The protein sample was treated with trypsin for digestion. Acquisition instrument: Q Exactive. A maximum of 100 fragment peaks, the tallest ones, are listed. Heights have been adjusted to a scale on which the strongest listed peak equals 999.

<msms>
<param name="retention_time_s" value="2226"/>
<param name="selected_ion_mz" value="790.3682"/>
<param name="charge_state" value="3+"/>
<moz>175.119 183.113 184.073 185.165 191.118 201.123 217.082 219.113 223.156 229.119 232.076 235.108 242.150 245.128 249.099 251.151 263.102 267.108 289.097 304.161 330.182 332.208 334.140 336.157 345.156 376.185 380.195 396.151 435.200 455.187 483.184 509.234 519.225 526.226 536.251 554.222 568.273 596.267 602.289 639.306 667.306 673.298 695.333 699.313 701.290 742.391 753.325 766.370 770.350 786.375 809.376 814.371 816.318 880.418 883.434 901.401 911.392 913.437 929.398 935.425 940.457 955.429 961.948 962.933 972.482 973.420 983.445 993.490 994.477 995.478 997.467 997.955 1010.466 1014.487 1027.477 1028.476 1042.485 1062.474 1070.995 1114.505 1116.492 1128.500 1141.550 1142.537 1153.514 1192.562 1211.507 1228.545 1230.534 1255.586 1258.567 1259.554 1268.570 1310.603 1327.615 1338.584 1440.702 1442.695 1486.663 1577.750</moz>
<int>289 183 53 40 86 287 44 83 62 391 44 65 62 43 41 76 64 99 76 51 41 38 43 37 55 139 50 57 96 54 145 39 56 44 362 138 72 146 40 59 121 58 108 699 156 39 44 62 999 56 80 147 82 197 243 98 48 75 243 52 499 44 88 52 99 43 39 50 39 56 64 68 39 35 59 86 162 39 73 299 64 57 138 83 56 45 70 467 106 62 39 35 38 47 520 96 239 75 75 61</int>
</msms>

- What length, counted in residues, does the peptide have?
  20 residues in total.

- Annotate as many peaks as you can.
  y1 at 175.119, y2 at 304.161, y3 at 435.200, y4 at 536.251, y5 at 699.313, y6 at 770.350, y7 at 883.434, y8 at 940.457, y9 at 1114.505, y10 at 1228.545, y11 at 1327.615, y12 at 1440.702, y13 at 1577.750, y16²⁺ at 961.948, y17²⁺ at 997.467, y18²⁺ at 1070.995, y19²⁺ at 1128.500, b2 at 229.119, b3 at 376.185, b8 at 929.398, b9 at 1042.485, b10 at 1141.550, b11 at 1255.586, b13 at 1486.663, y4-NH3 at 519.225, y6-NH3 at 753.325, y10-NH3 at 1211.507, y18-NH3²⁺ at 1062.474, b8-H2O at 911.392, a2 at 201.123, a8 at 901.401, a9 at 1014.487, internal FA-CO at 191.118, internal SE at 217.082, internal FA at 219.113, internal HI-CO at 223.156, internal C[+71.0371]G at 232.076, internal AY at 235.108, internal GLA at 242.150, internal EH-H2O at 249.099, internal HI at 251.151, internal DF at 263.102, internal EH at 267.108, internal NC[+71.0371] at 289.097, internal DFA at 334.140, internal AYT at 336.157, internal EHI at 380.195, internal EEH at 396.151, internal SEEH at 483.184, internal EEHI at 509.234

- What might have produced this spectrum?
  LDFASEEHIVNC[+71.0371]GLAYTMER
ID confidence: 90%

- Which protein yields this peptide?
  Glutamate dehydrogenase (M514_20725, A0A085NCA9), residues 394 to 413; number of other genes with the same peptide: 1.

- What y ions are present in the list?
  y1, y2, y3, y4, y5, y6, y7, y8, y9, y10, y11, y12, y13, y16, y17, y18 and y19.

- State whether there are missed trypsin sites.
  Zero.

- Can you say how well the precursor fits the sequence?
  Since the calculated m/z is 790.3682, the error works out to 0.0 ppm.